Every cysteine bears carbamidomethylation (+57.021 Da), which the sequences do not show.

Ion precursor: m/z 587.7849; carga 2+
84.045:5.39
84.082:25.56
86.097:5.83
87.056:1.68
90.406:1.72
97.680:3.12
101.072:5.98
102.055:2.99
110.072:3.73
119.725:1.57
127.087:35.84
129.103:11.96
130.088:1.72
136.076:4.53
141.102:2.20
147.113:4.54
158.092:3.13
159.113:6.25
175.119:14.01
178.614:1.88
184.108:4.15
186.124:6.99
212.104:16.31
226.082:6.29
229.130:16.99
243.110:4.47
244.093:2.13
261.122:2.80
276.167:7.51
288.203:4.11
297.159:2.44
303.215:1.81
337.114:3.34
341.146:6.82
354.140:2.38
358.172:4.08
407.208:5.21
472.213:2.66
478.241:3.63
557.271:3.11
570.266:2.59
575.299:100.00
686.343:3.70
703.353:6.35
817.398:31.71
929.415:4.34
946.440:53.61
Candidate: GK[Carbamyl]ENQPAMTR (confidence 75%) / [Carbamyl]-GKENQPAMTR (confidence 10%)
Localization is not certain.
Fragment annotation (first sequence): y5 = 575.299, y8 = 946.440, y7 = 817.398, b2 = 229.130, b2-NH3 = 212.104, y1 = 175.119, y2 = 276.167, b3-NH3 = 341.146, y6 = 703.353, internal EN-H2O = 226.082, immonium Q = 101.072, immonium E-H2O = 84.045, y3 = 407.208, internal NQ = 243.110, y8-NH3 = 929.415, b3 = 358.172, y4 = 478.241, y1-NH3 = 158.092, immonium E = 102.055, b4 = 472.213, internal EN = 244.093, immonium N = 87.056

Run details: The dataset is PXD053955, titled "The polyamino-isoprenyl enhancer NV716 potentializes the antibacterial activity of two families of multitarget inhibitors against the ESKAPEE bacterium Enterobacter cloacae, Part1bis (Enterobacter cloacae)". Species of origin: Enterobacter cloacae. Recorded for this sample: strain: ATCC 23355; material: cell lysate; extract: streptavidin enrichment of click-labelled proteins. The protease here was trypsin. Mass spectrometer used: Q Exactive Plus. These are deconvoluted peaks, so an ion of higher charge, the precursor included, can appear at its 1+ m/z.